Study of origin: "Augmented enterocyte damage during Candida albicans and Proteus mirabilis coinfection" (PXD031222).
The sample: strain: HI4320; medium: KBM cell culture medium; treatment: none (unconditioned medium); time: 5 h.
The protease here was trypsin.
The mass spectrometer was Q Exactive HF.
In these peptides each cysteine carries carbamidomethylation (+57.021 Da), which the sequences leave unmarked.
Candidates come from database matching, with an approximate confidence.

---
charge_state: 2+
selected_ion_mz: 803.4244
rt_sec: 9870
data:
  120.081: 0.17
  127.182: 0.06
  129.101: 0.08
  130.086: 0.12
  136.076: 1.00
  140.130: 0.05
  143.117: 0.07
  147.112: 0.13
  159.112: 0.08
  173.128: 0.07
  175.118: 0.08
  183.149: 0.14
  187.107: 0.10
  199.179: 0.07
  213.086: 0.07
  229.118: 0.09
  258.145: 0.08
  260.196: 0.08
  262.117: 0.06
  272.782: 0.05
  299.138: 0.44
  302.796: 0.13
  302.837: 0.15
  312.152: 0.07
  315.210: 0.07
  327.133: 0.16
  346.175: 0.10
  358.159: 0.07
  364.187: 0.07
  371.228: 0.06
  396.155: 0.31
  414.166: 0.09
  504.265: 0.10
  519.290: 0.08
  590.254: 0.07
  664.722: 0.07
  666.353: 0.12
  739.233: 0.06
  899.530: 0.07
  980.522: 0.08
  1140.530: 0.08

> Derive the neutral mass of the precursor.
1604.834 Da; that is (m/z − 1.00728) times 2.

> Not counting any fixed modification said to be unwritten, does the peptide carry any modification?
Modifications to report: none.

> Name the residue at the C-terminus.
Lysine, K.

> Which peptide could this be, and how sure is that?
YYSVIYSLIDEIK [99%]

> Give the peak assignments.
y1-H2O 129.101; y1-NH3 130.086; immonium Y 136.076; y1 147.112; int(SV-CO) 159.112; int(SV) 187.107; int(ID) 229.118; y2 260.196; a2 299.138; b2 327.133; int(IYS-H2O) 346.175; int(IDE) 358.159; int(IYS) 364.187; y3-H2O 371.228; b3-H2O 396.155; b3 414.166; y4 504.265; y8 980.522